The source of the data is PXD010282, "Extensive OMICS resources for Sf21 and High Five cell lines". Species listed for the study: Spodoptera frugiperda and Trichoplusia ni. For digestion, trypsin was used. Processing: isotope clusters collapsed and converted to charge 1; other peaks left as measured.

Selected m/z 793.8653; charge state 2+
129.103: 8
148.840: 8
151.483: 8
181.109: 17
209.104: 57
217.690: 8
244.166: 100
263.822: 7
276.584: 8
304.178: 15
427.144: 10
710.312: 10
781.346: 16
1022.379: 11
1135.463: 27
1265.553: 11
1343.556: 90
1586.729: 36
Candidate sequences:
  HALSNEEHYFDPK, good
Chemical formula: C71H99N19O23 | Calculated mass: 1585.7161 Da | Matched intensity: 78% | Species: Trichoplusia ni | Observed mass: 1585.716 Da
Fragment matches:
129.103: 8 [y1-H2O]
148.840: 8 [none]
151.483: 8 [none]
181.109: 17 [a2]
209.104: 57 [b2]
217.690: 8 [none]
244.166: 100 [y2]
263.822: 7 [none]
276.584: 8 [none]
304.178: 15 [b3-H2O]
427.144: 10 [none]
710.312: 10 [none]
781.346: 16 [b7]
1022.379: 11 [none]
1135.463: 27 [none]
1265.553: 11 [y10]
1343.556: 90 [b11]
1586.729: 36 [parent]